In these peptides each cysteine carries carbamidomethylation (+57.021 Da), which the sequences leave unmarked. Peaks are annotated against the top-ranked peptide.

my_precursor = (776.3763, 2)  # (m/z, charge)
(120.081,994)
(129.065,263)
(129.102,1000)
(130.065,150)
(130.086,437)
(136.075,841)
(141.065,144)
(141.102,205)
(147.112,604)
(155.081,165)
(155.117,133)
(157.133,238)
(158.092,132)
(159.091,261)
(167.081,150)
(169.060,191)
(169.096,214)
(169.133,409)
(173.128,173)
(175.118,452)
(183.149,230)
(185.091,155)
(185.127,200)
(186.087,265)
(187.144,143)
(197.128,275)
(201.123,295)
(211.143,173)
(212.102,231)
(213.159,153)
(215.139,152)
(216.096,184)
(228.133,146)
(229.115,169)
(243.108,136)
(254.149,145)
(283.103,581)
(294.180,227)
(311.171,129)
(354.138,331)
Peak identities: 120.081 (imm(F)) | 129.102 (y1-H2O) | 130.086 (y1-NH3) | 147.112 (y1) | 158.092 (a2) | 159.091 (imm(W)) | 169.060 (b2-NH3) | 186.087 (b2) | 243.108 (internal GNA) | 283.103 (b3-NH3) | 294.180 (y2) | 354.138 (b4-NH3)
Call: QGNALSWATSGGAGFK (60%)
Observed mass: 1550.738 Da

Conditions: Experimental condition: organism: wastewater treatment plant microbial community; extract: total protein, tryptic peptides. Digested with trypsin. Instrument: Q Exactive Plus (fragmentation by HCD).